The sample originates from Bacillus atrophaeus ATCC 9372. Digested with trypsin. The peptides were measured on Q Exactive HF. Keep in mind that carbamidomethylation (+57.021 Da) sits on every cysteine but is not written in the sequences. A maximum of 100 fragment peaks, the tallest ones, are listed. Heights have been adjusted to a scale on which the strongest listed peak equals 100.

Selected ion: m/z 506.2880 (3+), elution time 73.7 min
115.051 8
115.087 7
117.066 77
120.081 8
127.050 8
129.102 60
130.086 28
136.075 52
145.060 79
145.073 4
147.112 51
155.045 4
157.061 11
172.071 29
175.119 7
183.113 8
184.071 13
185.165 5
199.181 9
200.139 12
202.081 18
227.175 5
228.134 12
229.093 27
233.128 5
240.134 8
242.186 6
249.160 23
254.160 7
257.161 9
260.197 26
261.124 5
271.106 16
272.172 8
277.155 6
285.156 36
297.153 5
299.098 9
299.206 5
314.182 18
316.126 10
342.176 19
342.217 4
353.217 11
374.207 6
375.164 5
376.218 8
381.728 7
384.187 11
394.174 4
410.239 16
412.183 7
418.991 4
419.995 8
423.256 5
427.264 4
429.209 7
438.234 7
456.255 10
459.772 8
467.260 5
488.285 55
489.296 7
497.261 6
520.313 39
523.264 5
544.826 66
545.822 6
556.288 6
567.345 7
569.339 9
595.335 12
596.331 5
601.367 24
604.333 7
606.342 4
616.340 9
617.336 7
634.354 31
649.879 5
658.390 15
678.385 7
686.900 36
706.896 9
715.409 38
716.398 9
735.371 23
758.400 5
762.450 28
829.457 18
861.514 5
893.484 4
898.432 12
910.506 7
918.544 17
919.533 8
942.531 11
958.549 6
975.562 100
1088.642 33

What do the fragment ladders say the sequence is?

With a charge of 3+, the precursor at m/z 506.2880 amounts to 1515.842 Da as a neutral molecule.

y series, C-terminal end first, starting from the mass of water plus a proton (19.018):
y1 147.112: +128.094 = K
y2 260.197: +113.085 = L/I
y3 423.256: +163.059 = Y
y4 520.313: +97.057 = P
y5 634.354: +114.041 = N
y6 762.450: +128.096 = K
y7 861.514: +99.064 = V
y8 918.544: +57.030 = G
y9 975.562: +57.018 = G
y10 1088.642: +113.080 = L/I
Step from the final y ion to the whole peptide (MH+): 428.21 = a stretch that the mass alone does not identify

b ladder, starting at 1.007 for a proton, read from the N-terminus:
b2 145.060: +144.053 = a gap (could be G + S, in either order)
b3 202.081: +57.021 = G
b4 316.126: +114.045 = N
b5 429.209: +113.083 = L/I

Together the steps give {144.053}GNLLGGVKNPYLK, with each open stretch written as its mass. I and L are not distinguished.

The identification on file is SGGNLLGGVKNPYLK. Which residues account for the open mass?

144.053 Da is SG, whose residues add up to 144.053.
Whole peptide: calculated 1515.841 Da, measured 1515.842.

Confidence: 0.99
What each peak is: {"147.11": "y1", "260.20": "y2", "423.26": "y3", "520.31": "y4", "634.35": "y5", "762.45": "y6", "381.73": "y6^2+", "861.51": "y7", "918.54": "y8", "459.77": "y8^2+", "975.56": "y9", "488.29": "y9^2+", "1088.64": "y10", "544.83": "y10^2+", "601.37": "y11^2+", "658.39": "y12^2+", "686.90": "y13^2+", "715.41": "y14^2+", "145.06": "b2", "202.08": "b3", "316.13": "b4", "429.21": "b5", "129.10": "y1-H2O", "130.09": "y1-NH3", "242.19": "y2-H2O", "617.34": "y5-NH3", "649.88": "y12-NH3^2+", "678.39": "y13-NH3^2+", "706.90": "y14-NH3^2+", "127.05": "b2-H2O", "184.07": "b3-H2O", "299.10": "b4-NH3", "412.18": "b5-NH3", "117.07": "a2", "115.05": "int(GG)", "172.07": "int(GN)", "199.18": "int(LL-CO)", "200.14": "int(NL-CO)", "227.18": "int(LL)", "228.13": "int(NL)", "229.09": "int(GGN)", "233.13": "int(PY-CO)", "249.16": "int(YL-CO)", "261.12": "int(PY)", "277.16": "int(YL)", "285.16": "int(GNL)", "342.18": "int(GGNL)", "374.21": "int(PYL)", "375.16": "int(NPY)", "136.08": "immonium Y"}